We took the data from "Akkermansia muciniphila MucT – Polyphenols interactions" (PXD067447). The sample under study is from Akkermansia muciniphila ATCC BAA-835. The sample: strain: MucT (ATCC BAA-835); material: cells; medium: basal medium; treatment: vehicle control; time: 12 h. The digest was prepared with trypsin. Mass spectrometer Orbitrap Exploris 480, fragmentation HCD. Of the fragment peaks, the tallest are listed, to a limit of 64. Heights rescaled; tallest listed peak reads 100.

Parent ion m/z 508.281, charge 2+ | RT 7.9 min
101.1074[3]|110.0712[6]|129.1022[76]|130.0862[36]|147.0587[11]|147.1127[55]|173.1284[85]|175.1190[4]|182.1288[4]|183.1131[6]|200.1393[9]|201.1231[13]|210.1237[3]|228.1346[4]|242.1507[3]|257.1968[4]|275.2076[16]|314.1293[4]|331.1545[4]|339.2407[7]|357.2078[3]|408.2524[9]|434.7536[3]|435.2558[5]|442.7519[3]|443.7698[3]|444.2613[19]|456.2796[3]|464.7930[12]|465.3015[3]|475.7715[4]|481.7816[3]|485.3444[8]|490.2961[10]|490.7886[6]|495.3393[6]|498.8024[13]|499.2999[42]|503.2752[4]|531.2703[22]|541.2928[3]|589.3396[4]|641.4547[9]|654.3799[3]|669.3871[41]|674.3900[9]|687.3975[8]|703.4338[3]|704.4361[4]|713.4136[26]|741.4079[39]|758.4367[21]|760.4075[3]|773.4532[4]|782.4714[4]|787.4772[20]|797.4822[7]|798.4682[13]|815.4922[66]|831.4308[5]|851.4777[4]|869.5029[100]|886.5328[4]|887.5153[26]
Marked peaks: imm K = 101.1074; y1 = 175.1190; y7 = 760.4075; y8 = 831.4308
Possible identities:
1) LAAEEAAGKR (90%)
Modifications: none
Calculated mass: 1014.5458 Da
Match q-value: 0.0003
From protein: Transglutaminase-like domain-containing protein (Amuc_0769, B2UQ69)
Protein's organism: Akkermansia muciniphila
Observed mass: 1014.547 Da
Residues the ladder does not order: L1-A2, E4-K9